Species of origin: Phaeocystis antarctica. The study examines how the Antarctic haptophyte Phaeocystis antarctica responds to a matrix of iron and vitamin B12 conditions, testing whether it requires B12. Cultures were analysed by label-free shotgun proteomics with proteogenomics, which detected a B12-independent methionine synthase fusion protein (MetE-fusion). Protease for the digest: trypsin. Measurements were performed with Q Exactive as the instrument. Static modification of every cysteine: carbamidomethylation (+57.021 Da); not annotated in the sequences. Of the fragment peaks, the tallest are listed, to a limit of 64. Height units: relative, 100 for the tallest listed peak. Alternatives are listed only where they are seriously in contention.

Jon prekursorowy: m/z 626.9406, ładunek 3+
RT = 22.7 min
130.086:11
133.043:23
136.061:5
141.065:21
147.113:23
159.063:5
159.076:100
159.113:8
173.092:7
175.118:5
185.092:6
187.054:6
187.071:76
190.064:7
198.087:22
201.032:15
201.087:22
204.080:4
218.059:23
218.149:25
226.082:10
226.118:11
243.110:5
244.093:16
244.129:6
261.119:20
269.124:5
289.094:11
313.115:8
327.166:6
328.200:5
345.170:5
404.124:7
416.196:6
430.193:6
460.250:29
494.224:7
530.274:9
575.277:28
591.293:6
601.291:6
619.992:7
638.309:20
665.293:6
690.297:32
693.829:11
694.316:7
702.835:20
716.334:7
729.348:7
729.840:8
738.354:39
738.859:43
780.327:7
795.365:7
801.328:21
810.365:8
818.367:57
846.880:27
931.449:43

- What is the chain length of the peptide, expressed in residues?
  17 amino acid residues.

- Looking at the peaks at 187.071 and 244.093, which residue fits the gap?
  They sit 57.022 apart, and that matches glycine (G) (residue mass 57.021).

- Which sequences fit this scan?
  #1 DAGCAETDKLQDDNQAK (prob. 90%)

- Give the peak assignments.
  y1-NH3+ 130.086, C(cam) immonium 133.043, y1+ 147.113, a2+ 159.076, internal-AE-CO 173.092, b2+ 187.071, internal-GC-CO 190.064, internal-AE 201.087, internal-GC 218.059, y2+ 218.149, b3-H2O+ 226.082, internal-NQ 243.110, b3+ 244.093, internal-DK 244.129, internal-AGC 289.094, y3-H2O+ 328.200, b4+ 404.124, y4+ 460.250, y9++ 530.274, y5+ 575.277, y11++ 638.309, y6+ 690.297, y12-H2O++ 693.829, y12-NH3++ 694.316, y12++ 702.835, y13-H2O++ 729.348, y13-NH3++ 729.840, y13++ 738.354, y13++ isotope 738.859, y7-NH3+ 801.328, y7+ 818.367, y15++ 846.880, y8+ 931.449

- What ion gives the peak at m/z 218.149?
  The signal at m/z 218.149 is annotated y2+: the last 2 residues (AK), charge 1+.

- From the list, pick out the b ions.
  b2, b3 and b4.